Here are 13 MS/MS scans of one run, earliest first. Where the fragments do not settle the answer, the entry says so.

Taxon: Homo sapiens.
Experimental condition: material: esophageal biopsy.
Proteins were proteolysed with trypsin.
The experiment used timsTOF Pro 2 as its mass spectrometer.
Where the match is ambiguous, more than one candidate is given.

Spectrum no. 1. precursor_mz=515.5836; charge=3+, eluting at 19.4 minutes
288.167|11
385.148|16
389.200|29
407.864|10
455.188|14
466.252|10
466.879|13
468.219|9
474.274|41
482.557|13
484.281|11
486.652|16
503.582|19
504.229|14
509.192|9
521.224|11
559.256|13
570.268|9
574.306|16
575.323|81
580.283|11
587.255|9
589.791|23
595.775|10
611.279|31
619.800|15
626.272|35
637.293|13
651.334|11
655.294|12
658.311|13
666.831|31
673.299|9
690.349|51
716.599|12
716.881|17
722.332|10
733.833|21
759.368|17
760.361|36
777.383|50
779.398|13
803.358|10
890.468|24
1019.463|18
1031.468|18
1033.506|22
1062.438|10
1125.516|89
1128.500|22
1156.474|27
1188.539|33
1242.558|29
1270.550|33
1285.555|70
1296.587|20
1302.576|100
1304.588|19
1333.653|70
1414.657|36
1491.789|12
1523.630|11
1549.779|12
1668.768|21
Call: E[Methyl]LNHM[Oxidation]LSDTGNRK
Confidence in the match: 80%
Explained peaks:
575.32 → y5
690.35 → y6
777.38 → y7
474.27 → y4
760.36 → y7-NH3
1242.56 → b11
389.20 → y7++
890.47 → y8
1128.50 → b10
759.37 → y7-H2O
655.29 → b5
288.17 → y5++

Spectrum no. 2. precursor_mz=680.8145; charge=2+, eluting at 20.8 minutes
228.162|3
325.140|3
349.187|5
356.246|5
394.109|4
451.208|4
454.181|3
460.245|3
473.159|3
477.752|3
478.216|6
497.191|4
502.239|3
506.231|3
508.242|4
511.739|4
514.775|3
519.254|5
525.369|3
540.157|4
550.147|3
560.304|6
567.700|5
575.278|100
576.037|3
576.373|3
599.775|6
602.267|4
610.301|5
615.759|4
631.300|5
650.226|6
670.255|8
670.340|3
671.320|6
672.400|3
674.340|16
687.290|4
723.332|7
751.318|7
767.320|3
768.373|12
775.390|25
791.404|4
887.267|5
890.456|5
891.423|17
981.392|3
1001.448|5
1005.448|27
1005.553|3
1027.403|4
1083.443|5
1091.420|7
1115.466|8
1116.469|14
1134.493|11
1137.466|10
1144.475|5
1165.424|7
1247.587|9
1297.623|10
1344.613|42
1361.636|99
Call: LNQDDTVPESSR
Confidence in the match: 80%
Explained peaks:
575.28 → y5
1005.45 → y9
775.39 → y7
674.34 → y6
1116.47 → y10-NH3
670.26 → b6-NH3
349.19 → y3
687.29 → b6
615.76 → y11-NH3++
473.16 → internal-NQDD

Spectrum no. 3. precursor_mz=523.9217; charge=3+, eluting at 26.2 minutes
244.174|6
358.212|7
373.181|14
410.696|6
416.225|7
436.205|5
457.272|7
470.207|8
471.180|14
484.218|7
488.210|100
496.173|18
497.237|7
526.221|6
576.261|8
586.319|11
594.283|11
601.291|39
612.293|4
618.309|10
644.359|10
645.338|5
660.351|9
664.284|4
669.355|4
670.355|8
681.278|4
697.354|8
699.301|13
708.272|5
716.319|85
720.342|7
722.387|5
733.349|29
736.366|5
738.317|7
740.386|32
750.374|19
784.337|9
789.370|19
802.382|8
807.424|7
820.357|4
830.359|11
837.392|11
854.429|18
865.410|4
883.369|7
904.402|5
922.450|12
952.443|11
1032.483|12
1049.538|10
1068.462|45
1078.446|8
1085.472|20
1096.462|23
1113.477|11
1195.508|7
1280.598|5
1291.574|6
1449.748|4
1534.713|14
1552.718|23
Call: RSEDLDNAT[Dehydrated]EVNPK
Confidence in the match: 85%
Next best: RSEDLDNATE[Dehydrated]VNPK (confidence 5%)
The fragments leave the site open.
PTMs: dehydration on T9; Monoisotopic mass: 1568.7431 Da; Precursor error: +0.1 ppm; Protein: Sciellin (SCEL, O95171); Residues whose order the peaks leave open: R1-E3, N12-K14
Explained peaks, taking the likeliest candidate:
488.21 → b4
716.32 → b6
601.29 → b5
740.39 → y7
1096.46 → b10-NH3
854.43 → y8
373.18 → b3
471.18 → b4-NH3
699.30 → b6-NH3
586.32 → y5
1113.48 → b10
830.36 → b7
952.44 → y9-NH3
1195.51 → b11-NH3
358.21 → y3
457.27 → y4
722.39 → y7-H2O
669.36 → y6

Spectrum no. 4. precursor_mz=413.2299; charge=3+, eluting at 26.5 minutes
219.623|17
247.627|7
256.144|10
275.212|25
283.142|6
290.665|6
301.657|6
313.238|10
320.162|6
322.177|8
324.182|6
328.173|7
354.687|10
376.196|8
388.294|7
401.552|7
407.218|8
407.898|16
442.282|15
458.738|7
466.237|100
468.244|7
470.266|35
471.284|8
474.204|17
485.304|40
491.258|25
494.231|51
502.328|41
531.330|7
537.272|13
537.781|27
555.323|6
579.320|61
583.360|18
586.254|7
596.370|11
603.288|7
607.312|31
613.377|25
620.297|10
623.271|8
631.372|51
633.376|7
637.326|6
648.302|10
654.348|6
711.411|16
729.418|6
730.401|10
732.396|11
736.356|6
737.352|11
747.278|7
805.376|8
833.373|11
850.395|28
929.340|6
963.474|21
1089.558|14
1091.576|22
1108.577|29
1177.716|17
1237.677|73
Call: LRAEIENIKK plus an aluminium ion in place of three protons (+23.958 Da), site not determined
Confidence in the match: 90%
Protein: Keratin, type II cytoskeletal 4 (KRT4, P19013)
Explained peaks:
1237.68 → parent
502.33 → y4
485.30 → y4-NH3
470.27 → b4
850.40 → b7
537.78 → b9-NH3++
275.21 → y2
1091.58 → b9
963.47 → b8
583.36 → b5
833.37 → b7-NH3
313.24 → a3
376.20 → y6-NH3++
328.17 → y5++
388.29 → y3
637.33 → y5-H2O
736.36 → b6

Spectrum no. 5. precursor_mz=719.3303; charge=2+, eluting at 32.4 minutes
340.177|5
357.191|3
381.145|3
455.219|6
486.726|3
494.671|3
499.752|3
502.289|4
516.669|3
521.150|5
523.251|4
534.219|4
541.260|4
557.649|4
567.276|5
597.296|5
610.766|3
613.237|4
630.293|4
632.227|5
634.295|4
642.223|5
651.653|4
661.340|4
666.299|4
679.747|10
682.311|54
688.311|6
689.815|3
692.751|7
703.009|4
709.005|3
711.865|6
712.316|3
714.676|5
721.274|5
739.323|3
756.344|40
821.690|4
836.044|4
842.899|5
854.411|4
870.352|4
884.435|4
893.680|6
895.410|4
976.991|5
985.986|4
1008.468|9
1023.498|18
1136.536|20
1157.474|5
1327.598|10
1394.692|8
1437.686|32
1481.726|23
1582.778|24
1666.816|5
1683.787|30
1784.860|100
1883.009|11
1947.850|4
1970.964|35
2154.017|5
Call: GGQGDPAVPTQQPAD
Confidence in the match: 60%
Explained peaks:
682.31 → b8
756.34 → y7
1136.54 → b12
1023.50 → y10
1008.47 → b11
455.22 → internal-PTQQ
739.32 → y7-NH3

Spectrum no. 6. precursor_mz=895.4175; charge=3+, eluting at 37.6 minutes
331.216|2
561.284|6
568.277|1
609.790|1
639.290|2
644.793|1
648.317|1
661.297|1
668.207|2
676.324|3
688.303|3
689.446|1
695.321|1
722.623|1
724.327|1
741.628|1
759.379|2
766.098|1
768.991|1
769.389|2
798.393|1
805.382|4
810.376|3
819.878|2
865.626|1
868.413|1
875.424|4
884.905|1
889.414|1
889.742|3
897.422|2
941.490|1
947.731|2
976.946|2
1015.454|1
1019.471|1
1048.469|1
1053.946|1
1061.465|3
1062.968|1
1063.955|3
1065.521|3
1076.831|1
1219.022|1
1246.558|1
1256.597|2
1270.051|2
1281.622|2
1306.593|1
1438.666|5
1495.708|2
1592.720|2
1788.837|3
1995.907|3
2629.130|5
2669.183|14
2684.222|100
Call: LDQGNLHTSVSSAQGQDAAQSEEK[Formyl]R
Confidence in the match: 35%
Explained peaks:
2684.22 → parent
1438.67 → b14
875.42 → y7
810.38 → y15++
889.74 → parent-NH3+++
1061.47 → y9
1065.52 → b10
676.32 → y5
1495.71 → b15
1048.47 → b21++
1246.56 → y11
889.41 → parent-H2O+++
568.28 → b11-NH3++

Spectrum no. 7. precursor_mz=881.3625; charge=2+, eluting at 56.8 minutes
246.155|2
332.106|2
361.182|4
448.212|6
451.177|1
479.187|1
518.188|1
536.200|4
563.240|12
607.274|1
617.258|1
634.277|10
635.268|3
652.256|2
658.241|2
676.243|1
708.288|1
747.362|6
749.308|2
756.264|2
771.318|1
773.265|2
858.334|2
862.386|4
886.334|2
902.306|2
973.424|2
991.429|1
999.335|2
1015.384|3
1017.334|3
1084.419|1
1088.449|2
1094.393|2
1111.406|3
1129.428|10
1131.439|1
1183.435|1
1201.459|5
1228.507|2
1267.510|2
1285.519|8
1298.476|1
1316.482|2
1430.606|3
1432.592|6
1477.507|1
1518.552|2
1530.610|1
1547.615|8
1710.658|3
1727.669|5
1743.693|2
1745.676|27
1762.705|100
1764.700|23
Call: SEDFGVNEDLADSDAR with a sodium ion in place of a proton (+21.982 Da); the site is not settled
Confidence in the match: 90%
Protein: Annexin A1 (ANXA1, P04083)
Explained peaks:
563.24 → y5
634.28 → y6
747.36 → y7
448.21 → y4
361.18 → y3
862.39 → y8
536.20 → b5
635.27 → b6
1430.61 → y13
1111.41 → b10-NH3
749.31 → b7
332.11 → b3
246.16 → y2
617.26 → b6-H2O
607.27 → a6
518.19 → b5-H2O
451.18 → internal-E[Cation:Na]DLA

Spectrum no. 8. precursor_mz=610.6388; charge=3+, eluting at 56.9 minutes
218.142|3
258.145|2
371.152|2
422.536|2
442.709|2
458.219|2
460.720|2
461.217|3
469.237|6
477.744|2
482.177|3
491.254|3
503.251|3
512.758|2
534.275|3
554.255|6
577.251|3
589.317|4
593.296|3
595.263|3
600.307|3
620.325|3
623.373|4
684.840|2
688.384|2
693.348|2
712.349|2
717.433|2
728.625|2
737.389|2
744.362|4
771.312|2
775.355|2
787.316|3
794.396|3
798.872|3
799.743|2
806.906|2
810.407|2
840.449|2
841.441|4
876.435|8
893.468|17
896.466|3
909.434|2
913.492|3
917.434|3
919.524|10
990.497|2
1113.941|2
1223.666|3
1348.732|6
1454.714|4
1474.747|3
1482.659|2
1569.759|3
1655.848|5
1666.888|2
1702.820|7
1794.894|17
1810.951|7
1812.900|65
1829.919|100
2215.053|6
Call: KDVDAAYLNKVELEAK and an aluminium ion in place of three protons (+23.958 Da), position not fixed by the fragments
Confidence in the match: 40%
Explained peaks:
1829.92 → parent
876.44 → b8
469.24 → y8-NH3++
744.36 → y13++
600.31 → b6
595.26 → y5-H2O
1569.76 → y14-NH3
806.91 → b14++
712.35 → y6
371.15 → y3
840.45 → y7
458.22 → b4
990.50 → b9
477.74 → y8++

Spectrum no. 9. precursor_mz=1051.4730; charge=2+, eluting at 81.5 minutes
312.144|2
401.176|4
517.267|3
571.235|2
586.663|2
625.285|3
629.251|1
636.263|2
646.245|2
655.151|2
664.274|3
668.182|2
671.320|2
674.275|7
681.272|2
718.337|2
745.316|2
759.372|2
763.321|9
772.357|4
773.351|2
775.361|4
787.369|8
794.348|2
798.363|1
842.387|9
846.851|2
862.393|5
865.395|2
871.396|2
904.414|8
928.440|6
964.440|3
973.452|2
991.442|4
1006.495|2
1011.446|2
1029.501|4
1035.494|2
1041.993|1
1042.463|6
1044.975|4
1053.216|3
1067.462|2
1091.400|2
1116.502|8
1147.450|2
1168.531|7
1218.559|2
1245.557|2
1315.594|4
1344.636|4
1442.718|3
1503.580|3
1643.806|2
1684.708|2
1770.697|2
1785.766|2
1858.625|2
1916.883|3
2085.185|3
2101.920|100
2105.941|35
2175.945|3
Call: SPTDW[Oxidation]ALFTYEGNSNDIR
Confidence in the match: 35%
Explained peaks:
842.39 → y14-H2O++
787.37 → b7
904.41 → y8
1168.53 → y10
674.28 → b6
1042.46 → parent-H2O++
1315.59 → y11
775.36 → y7
517.27 → y4
718.34 → y6
1067.46 → y9
1035.49 → b9

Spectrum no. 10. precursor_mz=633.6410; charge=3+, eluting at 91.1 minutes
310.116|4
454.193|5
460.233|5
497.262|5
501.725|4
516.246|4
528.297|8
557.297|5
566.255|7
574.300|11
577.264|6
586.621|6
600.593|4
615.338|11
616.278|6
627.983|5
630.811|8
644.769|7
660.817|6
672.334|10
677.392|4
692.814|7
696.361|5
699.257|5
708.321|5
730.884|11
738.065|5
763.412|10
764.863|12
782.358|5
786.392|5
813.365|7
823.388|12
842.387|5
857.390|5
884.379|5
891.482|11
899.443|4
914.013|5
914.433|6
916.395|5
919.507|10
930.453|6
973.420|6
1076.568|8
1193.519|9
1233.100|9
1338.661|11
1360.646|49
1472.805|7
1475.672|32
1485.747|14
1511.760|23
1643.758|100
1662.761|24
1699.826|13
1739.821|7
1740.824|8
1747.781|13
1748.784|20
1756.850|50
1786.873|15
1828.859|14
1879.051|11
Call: AAIDW[Trp->Kynurenin]FDGKEFSGNPIK
Confidence in the match: 40%
Explained peaks:
1643.76 → y14
1756.85 → y15
764.86 → y13++
615.34 → y6
1338.66 → y12
1076.57 → y10
1740.82 → y15-NH3 isotope
566.26 → internal-IDW[Trp->Kynurenin]F
1739.82 → y15-NH3
813.37 → y14-H2O++
660.82 → y12-H2O++
914.43 → y16++
627.98 → parent-NH3+++
708.32 → b6

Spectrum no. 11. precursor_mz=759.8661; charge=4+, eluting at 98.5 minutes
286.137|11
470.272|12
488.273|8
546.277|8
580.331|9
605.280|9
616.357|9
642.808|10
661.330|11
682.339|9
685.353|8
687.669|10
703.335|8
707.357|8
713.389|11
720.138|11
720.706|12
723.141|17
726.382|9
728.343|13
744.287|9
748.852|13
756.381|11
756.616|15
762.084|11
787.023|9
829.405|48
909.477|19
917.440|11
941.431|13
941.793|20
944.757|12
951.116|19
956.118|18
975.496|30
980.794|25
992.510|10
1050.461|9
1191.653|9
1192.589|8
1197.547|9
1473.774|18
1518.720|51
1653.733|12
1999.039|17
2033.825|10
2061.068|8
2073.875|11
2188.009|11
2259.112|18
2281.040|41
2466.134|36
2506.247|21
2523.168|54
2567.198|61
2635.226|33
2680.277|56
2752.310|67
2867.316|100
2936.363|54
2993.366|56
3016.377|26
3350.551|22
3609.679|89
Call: VADALTNAVAHVDDM[Oxidation]PNALSALSDLHAHK + an aluminium ion in place of three protons (+23.958 Da) (site open)
Confidence in the match: 25%
Explained peaks:
2567.20 → y24
2680.28 → y25
1518.72 → parent++
2281.04 → y21
2466.13 → y23
909.48 → b10-NH3
1473.77 → y14
956.12 → y27+++
756.38 → b8
286.14 → b3
1050.46 → b21-NH3++
1191.65 → y11
685.35 → b7

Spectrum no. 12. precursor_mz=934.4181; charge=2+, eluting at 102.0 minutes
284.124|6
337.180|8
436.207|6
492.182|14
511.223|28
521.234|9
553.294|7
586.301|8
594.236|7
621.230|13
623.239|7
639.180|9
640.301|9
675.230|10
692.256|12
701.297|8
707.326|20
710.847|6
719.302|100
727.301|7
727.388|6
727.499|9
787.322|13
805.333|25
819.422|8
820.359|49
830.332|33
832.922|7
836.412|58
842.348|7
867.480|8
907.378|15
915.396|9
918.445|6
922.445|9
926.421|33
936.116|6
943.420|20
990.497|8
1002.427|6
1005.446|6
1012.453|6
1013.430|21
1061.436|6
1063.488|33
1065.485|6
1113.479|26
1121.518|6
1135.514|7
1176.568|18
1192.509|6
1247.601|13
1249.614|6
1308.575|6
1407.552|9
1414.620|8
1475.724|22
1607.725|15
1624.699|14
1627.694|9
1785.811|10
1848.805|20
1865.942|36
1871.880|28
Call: M[Oxidation]TDQEAIQDLW[Dioxidation]QWR
Confidence in the match: 20%
Next best: M[Oxidation]TDQEAIQDLWQW[Dioxidation]R (confidence 20%)
The fragments leave the site open.
Explained peaks, taking the likeliest candidate:
1063.49 → y7
805.33 → b7
707.33 → y4
1176.57 → y8
492.18 → b4
621.23 → b5
1247.60 → y9
787.32 → b7-H2O
692.26 → b6
675.23 → b6-NH3
915.40 → b8-H2O

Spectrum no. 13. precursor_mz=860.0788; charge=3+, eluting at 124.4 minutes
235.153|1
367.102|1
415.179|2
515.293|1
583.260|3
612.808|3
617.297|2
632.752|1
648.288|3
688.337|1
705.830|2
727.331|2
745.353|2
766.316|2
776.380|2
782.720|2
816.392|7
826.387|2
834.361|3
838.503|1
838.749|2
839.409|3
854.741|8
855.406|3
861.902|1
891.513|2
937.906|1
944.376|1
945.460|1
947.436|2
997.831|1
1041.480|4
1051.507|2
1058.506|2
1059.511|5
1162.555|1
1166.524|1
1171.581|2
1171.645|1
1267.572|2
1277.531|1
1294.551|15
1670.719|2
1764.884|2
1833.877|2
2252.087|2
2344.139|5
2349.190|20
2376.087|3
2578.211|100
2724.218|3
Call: SM[Oxidation]GGKEDLIW[Dioxidation]ELLNQAQEHFGK
Confidence in the match: 90%
PTMs: oxidation on M2 and dioxidation on W10; Monoisotopic mass: 2577.2170 Da; Precursor error: -0.9 ppm; Protein: Serotransferrin (TF, P02787); Residues whose order the peaks leave open: S1-M2, G3-K5, E6-L8, N14-Q15, E18-K22
Explained peaks:
2578.21 → parent
1294.55 → b11
816.39 → y7
2344.14 → y20
1041.48 → y9-NH3
834.36 → b8
583.26 → b10++
1058.51 → y9
745.35 → y6
1833.88 → b16
947.44 → b9
1051.51 → y17++
1171.58 → y10
617.30 → y5
1277.53 → b11-NH3